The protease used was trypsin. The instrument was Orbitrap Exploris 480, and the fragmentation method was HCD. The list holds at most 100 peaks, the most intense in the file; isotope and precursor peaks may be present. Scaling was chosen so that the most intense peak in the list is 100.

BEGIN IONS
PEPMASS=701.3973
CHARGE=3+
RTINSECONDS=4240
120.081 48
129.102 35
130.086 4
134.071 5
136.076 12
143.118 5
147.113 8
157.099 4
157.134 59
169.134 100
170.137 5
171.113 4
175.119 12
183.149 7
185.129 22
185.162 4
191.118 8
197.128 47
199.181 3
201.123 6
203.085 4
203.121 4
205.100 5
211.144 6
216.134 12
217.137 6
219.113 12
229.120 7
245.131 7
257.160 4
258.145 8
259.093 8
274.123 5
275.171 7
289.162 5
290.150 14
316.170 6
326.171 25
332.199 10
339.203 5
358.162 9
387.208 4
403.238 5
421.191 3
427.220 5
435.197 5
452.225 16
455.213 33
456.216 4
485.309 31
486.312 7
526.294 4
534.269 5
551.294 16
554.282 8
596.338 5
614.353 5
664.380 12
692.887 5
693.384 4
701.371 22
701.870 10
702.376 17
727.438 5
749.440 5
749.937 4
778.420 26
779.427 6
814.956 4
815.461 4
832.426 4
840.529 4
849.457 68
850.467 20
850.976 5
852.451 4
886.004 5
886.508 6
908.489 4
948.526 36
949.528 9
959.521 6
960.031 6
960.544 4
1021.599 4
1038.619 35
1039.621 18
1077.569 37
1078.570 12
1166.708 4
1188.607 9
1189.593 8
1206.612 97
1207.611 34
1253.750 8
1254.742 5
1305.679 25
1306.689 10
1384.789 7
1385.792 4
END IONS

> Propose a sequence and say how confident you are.
AIFAAMLMSKPTLLEPLQK (prob. 99%)

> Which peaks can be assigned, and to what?
147.113 [y1], 275.171 [y2], 485.309 [y4], 614.353 [y5], 727.438 [y6], 840.529 [y7], 1038.619 [y9], 1166.708 [y10], 1253.750 [y11], 1384.789 [y12], 692.887 [y12^2+], 749.440 [y13^2+], 814.956 [y14^2+], 886.004 [y16^2+], 959.521 [y17^2+], 185.129 [b2], 332.199 [b3], 403.238 [b4], 129.102 [y1-H2O], 130.086 [y1-NH3], 257.160 [y2-H2O], 258.145 [y2-NH3], 596.338 [y5-H2O], 1021.599 [y9-NH3], 849.457 [b16-NH3^2+], 157.134 [a2], 274.123 [int. AAM], 290.150 [int. FAA], 316.170 [int. AML], 339.203 [int. PLQ], 387.208 [int. AAML], 421.191 [int. FAAM], 120.081 [immonium F], 486.312 [y4 isotope], 693.384 [y12^2+ isotope], 749.937 [y13^2+ isotope], 815.461 [y14^2+ isotope], 886.508 [y16^2+ isotope], 960.031 [y17^2+ isotope], 1039.621 [y9 isotope], 1385.792 [y12 isotope]

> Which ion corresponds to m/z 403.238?
Ion b4 is the peak at m/z 403.238: the first 4 residues (AIFA), charge 1+.

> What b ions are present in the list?
b2, b3 and b4.

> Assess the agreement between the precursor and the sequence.
Calc. m/z 701.3966, error +1.0 ppm.